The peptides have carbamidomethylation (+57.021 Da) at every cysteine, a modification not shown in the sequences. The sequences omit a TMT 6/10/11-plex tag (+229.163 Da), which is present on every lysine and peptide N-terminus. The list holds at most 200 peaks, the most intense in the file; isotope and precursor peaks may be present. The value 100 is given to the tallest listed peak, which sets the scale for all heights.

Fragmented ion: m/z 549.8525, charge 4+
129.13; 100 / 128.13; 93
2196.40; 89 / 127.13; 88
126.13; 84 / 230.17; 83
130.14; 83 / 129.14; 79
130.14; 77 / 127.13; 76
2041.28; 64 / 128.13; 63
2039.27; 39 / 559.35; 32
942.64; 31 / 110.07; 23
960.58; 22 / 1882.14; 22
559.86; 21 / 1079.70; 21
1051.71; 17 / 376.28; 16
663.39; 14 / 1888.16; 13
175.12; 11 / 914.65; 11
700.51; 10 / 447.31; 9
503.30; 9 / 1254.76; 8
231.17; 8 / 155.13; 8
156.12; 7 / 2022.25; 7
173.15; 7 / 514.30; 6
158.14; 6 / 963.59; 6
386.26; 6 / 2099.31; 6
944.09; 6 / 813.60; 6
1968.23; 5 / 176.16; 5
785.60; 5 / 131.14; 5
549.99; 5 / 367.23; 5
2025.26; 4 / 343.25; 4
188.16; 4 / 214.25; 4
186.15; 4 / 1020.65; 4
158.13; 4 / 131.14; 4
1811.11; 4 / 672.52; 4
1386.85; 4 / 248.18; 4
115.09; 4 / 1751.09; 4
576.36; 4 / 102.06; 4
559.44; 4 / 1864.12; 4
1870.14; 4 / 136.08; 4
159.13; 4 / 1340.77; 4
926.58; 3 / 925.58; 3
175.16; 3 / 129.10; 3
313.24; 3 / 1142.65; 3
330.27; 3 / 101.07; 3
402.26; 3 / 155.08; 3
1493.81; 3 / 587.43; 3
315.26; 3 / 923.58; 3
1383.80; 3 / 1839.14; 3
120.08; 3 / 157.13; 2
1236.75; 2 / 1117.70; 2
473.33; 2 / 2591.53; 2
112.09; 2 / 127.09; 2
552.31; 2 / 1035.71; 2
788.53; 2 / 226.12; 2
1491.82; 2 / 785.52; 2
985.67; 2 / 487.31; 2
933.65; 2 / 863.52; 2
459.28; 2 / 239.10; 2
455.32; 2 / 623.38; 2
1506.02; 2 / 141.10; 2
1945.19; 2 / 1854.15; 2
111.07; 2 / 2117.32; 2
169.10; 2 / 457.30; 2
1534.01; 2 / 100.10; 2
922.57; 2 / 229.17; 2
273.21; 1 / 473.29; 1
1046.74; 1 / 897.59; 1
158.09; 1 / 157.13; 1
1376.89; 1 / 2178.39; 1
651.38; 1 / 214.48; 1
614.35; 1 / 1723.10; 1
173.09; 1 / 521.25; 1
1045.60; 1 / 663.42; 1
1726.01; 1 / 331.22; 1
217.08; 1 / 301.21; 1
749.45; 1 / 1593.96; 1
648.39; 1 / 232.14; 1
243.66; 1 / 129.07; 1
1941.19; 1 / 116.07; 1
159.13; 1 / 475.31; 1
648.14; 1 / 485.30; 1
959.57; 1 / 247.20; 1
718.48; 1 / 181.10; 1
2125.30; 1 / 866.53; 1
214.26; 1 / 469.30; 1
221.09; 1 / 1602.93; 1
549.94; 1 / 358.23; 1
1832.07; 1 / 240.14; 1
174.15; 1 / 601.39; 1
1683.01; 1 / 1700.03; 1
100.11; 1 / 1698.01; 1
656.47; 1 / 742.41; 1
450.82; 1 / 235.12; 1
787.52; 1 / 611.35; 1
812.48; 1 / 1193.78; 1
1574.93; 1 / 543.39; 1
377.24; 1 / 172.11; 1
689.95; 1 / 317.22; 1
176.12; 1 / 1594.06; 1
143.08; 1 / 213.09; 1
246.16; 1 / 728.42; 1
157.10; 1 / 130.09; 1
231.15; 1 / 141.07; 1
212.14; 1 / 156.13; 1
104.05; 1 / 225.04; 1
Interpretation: LKLEHPKSEAK
Probability correct: 0.99
Monoisotopic mass: 2195.3813 Da; Precursor mass error: -0.2 ppm; From protein: [Pyruvate dehydrogenase [acetyl-transferring]]-phosphatase 1, mitochondrial (PDP1, Q9P0J1); Residues: 325-335; Residues whose order the peaks leave open: none
Peak identities: imm(E) 102.06, imm(H) 110.07, imm(H) isotope 111.07, reporter 126.13, reporter 127.13, reporter 127.13, reporter 128.13, reporter 128.13, reporter 129.13, reporter 129.14, reporter 130.14, reporter 130.14, reporter 131.14, reporter 131.14, intact tag 230.17, intact tag isotope 231.17, a1 315.26, b1 343.25, y1 376.28, y2 447.31, y6^2 559.35, y6^2 isotope 559.86, y3 576.36, y4 663.39, a2 672.52, b2 700.51, a3 785.60, b3 813.60, a4 914.65, b4 942.64, y5 1020.65, a5 1051.71, b5 1079.70, y6 1117.70, y7-H2O 1236.75, y7 1254.76, y8 1383.80, a7 1506.02, b7 1534.01, y10 1854.15, parent 2196.40

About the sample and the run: In terms of species, the sample is from Homo sapiens. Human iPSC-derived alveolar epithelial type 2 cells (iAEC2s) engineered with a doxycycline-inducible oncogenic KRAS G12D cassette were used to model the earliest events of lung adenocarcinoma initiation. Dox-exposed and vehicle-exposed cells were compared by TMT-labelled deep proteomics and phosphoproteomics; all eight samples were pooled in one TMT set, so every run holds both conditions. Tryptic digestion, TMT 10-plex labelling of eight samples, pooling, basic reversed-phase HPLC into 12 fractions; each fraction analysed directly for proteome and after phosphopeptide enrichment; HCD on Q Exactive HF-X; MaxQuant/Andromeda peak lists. Enzyme: trypsin. MS/MS acquired on Q Exactive HF-X. The software merged each recognised isotope cluster into one peak at charge 1.